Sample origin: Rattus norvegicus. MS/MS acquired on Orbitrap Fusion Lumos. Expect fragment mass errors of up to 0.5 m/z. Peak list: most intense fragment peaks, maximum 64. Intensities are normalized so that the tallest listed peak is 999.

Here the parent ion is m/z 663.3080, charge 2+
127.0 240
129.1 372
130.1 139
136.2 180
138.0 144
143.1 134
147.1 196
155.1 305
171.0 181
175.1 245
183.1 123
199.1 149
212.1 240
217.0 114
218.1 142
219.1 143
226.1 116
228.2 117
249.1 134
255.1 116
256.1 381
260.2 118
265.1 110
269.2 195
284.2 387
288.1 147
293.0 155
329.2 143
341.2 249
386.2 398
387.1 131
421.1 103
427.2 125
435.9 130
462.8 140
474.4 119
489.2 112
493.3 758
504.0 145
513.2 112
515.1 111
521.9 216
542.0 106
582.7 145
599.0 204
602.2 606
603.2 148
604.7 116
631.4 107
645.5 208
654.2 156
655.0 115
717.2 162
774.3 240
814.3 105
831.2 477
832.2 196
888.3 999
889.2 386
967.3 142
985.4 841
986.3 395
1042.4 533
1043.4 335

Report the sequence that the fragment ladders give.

Precursor: m/z 663.3080; charge: 2+; neutral mass: 1324.601 Da.

The y series goes from the C-terminus, and its starting value is water plus a proton (19.018):
y1 175.1: +156.1 = R
y3 329.2: +154.1 = possibly G + P
y4 386.2: +57.0 = G
y5 515.1: +128.9 = E
y6 602.2: +87.1 = S
y7 717.2: +115.0 = D
y8 774.3: +57.1 = G
y9 831.2: +56.9 = G
y10 888.3: +57.1 = G
y11 985.4: +97.1 = P
y12 1042.4: +57.0 = G
From the final y ion to the whole peptide (MH+): 283.2 = possibly P + W

With a proton (1.007) as the starting point, the b ladder from the N-terminus reads:
b2 171.0: +170.0 = possibly A + V, or G + L/I
b3 284.2: +113.2 = L/I
b4 341.2: +57.0 = G

That gives [gap 170.0]LGPGGGDSEG[gap 154.1]R; these steps do not settle the rest. Any L could be I.

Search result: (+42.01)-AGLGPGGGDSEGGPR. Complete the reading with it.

Gap 170.0 -> (+42.01)-AG (170.069)
Gap 154.1 -> GP (154.074)
Peptide mass: 1324.601 Da (calculated).

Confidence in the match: high, 99%
Annotated peaks: 143.1 -> a2 | 171.0 -> b2 | 175.1 -> y1 | 255.1 -> y2-NH3 | 256.1 -> a3 | 284.2 -> b3 | 329.2 -> y3 | 341.2 -> b4 | 386.2 -> y4 | 387.1 -> y4 isotope | 493.3 -> y11++ | 515.1 -> y5 | 521.9 -> y12++ | 602.2 -> y6 | 603.2 -> y6 isotope | 654.2 -> prec-H2O++ | 717.2 -> y7 | 774.3 -> y8 | 814.3 -> y9-NH3 | 831.2 -> y9 | 832.2 -> y9 isotope | 888.3 -> y10 | 889.2 -> y10 isotope | 985.4 -> y11 | 986.3 -> y11 isotope | 1042.4 -> y12 | 1043.4 -> y12 isotope